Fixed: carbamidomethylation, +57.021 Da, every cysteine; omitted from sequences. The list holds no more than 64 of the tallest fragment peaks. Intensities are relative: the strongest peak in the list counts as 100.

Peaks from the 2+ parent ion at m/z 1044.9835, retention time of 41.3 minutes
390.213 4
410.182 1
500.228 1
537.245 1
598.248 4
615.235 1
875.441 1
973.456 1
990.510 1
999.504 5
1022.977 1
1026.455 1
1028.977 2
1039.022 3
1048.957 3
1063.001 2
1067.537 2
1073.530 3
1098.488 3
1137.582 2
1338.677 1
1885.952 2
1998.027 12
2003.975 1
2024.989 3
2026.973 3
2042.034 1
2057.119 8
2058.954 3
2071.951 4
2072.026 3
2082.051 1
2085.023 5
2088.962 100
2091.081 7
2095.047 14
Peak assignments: y3 at 390.21; b4 at 410.18; b6 at 598.25; precursor at 2088.96
Best match: SGHQGMPMGM(+15.99)ADVATVLWGK (0.30) / SGHQGMPM(+15.99)GMADVATVLWGK (0.30)

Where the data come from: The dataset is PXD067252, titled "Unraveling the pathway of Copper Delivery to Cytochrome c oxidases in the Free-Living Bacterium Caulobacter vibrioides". Taxon: Caulobacter vibrioides NA1000. Recorded for this sample: strain: NA1000; material: whole cells. The peptides come from proteins digested with trypsin. Source instrument: timsTOF Pro.